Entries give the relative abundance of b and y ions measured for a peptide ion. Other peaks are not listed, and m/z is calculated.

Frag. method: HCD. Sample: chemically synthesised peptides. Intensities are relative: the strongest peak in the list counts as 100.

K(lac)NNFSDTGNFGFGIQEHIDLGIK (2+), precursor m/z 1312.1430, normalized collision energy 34
-----
147.11	51.7 "y1"
315.17	100.0 "b2"
317.22	47.9 "y3"
429.21	63.4 "b3"
430.30	72.8 "y4"
545.33	53.2 "y5"
576.28	44.2 "b4"
795.47	73.2 "y7"
1426.77	51.3 "y13"
1458.63	30.1 "b13"
-----

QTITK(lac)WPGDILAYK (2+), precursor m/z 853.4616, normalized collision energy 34
-----
147.11	22.1 "y1"
230.11	100.0 "b2"
310.18	18.7 "y2"
343.20	13.5 "b3"
381.21	19.5 "y3"
444.25	4.7 "b4"
494.30	25.3 "y4"
607.38	10.5 "y5"
682.37	4.8 "y11++"
779.43	4.9 "y7"
876.48	74.8 "y8"
1062.56	41.3 "y9"
1262.68	10.1 "y10"
1363.73	9.6 "y11"
1476.81	5.3 "y12"
-----

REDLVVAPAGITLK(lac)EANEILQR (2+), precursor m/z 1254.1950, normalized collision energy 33
-----
175.12	48.9 "y1"
286.15	19.6 "b2"
303.18	7.8 "y2"
401.18	100.0 "b3"
416.26	8.3 "y3"
514.26	13.8 "b4"
529.35	21.7 "y4"
613.33	23.1 "b5"
658.39	5.4 "y5"
668.39	4.2 "b13++"
712.40	21.6 "b6"
783.44	39.9 "b7"
843.47	30.2 "y7"
951.53	6.7 "b9"
972.51	8.5 "y8"
990.03	4.9 "b18++"
1008.55	6.1 "b10"
1121.63	9.6 "b11"
1172.63	9.0 "y9"
1222.68	7.9 "b12"
1285.71	5.3 "y10"
1335.76	12.6 "b13"
1386.76	9.8 "y11"
1535.88	4.4 "b14"
1664.92	17.5 "b15"
1724.95	41.7 "y15"
1735.96	6.6 "b16"
1795.99	16.4 "y16"
1895.06	9.0 "y17"
1979.04	7.7 "b18"
1994.13	8.6 "y18"
-----

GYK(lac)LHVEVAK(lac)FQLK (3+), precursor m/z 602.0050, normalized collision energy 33
-----
147.11	50.0 "y1"
221.09	20.2 "b2"
260.20	37.8 "y2"
368.22	9.1 "y5++"
388.26	13.0 "y3"
403.74	13.9 "y6++"
421.21	29.4 "b3"
450.23	14.0 "b7++"
535.32	64.7 "y4"
635.86	50.2 "y10++"
671.35	24.0 "b5"
692.40	20.1 "y11++"
735.44	50.9 "y5"
770.42	15.3 "b6"
792.46	100.0 "y12++"
806.48	68.8 "y6"
899.46	40.1 "b7"
905.55	29.6 "y7"
998.53	15.9 "b8"
1034.59	46.2 "y8"
1069.57	15.2 "b9"
1133.66	41.9 "y9"
1270.72	17.5 "y10"
-----

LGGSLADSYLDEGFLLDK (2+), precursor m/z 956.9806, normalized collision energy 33
-----
147.11	35.2 "y1"
171.11	37.4 "b2"
228.13	34.7 "b3"
262.14	90.1 "y2"
315.17	90.5 "b4"
375.22	81.7 "y3"
428.25	20.2 "b5"
488.31	81.4 "y4"
499.29	10.4 "b6"
614.31	11.9 "b7"
635.38	30.8 "y5"
692.40	86.6 "y6"
701.35	3.7 "b8"
821.44	70.0 "y7"
864.41	5.9 "b9"
936.47	88.4 "y8"
977.49	2.1 "b10"
1049.55	85.4 "y9"
1092.52	3.9 "b11"
1212.61	53.7 "y10"
1278.58	2.9 "b13"
1299.65	83.8 "y11"
1414.67	100.0 "y12"
1485.71	94.8 "y13"
1598.79	15.8 "y14"
1685.83	2.4 "y15"
1742.85	2.3 "y16"
1799.87	2.0 "y17"
-----

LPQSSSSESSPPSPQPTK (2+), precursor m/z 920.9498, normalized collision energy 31
-----
147.11	7.6 "y1"
211.14	20.9 "b2"
248.16	3.0 "y2"
339.20	8.2 "b3"
345.21	63.4 "y3"
426.23	13.4 "b4"
570.32	24.5 "y5"
600.30	2.3 "b6"
657.36	5.6 "y6"
687.33	7.2 "b7"
754.41	14.1 "y7"
815.88	3.5 "y16++"
851.46	63.5 "y8"
864.41	18.2 "y17++"
903.41	100.0 "b9"
938.49	18.8 "y9"
990.44	8.9 "b10"
1025.53	18.7 "y10"
1154.57	6.3 "y11"
1241.60	10.7 "y12"
1328.63	18.7 "y13"
1415.66	18.2 "y14"
1496.69	2.9 "b15"
1502.70	15.6 "y15"
1630.76	5.0 "y16"
-----

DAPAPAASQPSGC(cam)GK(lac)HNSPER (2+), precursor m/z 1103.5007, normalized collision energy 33
-----
175.12	100.0 "y1"
284.12	16.7 "b3"
355.16	8.6 "b4"
401.21	7.2 "y3"
488.25	11.1 "y4"
602.29	8.8 "y5"
739.35	9.5 "y6"
996.49	6.9 "y8"
-----